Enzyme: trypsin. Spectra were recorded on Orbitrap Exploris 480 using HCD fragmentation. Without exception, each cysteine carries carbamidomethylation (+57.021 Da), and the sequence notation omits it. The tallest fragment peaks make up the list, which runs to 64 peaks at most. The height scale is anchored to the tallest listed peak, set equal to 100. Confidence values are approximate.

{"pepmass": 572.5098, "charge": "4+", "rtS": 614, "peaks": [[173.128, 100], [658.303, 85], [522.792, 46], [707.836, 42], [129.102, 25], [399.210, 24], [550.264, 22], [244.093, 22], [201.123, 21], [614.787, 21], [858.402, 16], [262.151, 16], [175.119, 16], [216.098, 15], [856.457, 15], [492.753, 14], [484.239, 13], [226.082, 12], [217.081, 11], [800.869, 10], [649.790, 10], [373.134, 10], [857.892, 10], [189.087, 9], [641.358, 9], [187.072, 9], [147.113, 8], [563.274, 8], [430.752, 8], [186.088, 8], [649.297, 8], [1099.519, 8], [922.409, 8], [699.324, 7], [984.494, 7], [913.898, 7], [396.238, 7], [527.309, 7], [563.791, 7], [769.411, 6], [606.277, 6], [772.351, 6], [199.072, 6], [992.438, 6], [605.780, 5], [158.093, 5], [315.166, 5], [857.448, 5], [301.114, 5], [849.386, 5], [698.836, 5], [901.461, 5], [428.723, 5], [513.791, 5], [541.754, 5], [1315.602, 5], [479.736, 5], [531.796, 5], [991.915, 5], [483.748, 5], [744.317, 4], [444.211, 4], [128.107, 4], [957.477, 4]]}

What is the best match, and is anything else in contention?
SINEENGEVSEDQSQNKHSR 0.99

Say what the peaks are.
{"y1-NH3": 158.093, "a2": 173.128, "y1": 175.119, "internal-GE": 187.072, "internal-SE-CO": 189.087, "internal-SE-H2O": 199.072, "b2": 201.123, "internal-QS": 216.098, "internal-SE": 217.081, "internal-NE-H2O": 226.082, "internal-NE": 244.093, "y2": 262.151, "internal-ENG": 301.114, "b3": 315.166, "internal-NEE": 373.134, "y3": 399.210, "y7 2+": 428.723, "b4": 444.211, "y8-H2O 2+": 483.748, "y8-NH3 2+": 484.239, "y8 2+": 492.753, "y4": 527.309, "y9-NH3 2+": 541.754, "y9 2+": 550.264, "y10-H2O 2+": 605.780, "y10-NH3 2+": 606.277, "y10 2+": 614.787, "y11-H2O 2+": 649.297, "y11-NH3 2+": 649.790, "y11 2+": 658.303, "y12-H2O 2+": 698.836, "y12-NH3 2+": 699.324, "y12 2+": 707.836, "b7": 744.317, "y6": 769.411, "y13 2+": 772.351, "y14 2+": 800.869, "y15-NH3 2+": 849.386, "y15 2+": 857.892, "y15 2+ M+1": 858.402, "y16-NH3 2+": 913.898, "y16 2+": 922.409, "y8": 984.494, "y9": 1099.519, "y11": 1315.602}

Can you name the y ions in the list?
y1, y2, y3, y4, y6, y7, y8, y9, y10, y11, y12, y13, y14, y15 and y16.

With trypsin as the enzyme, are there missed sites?
1: after K17.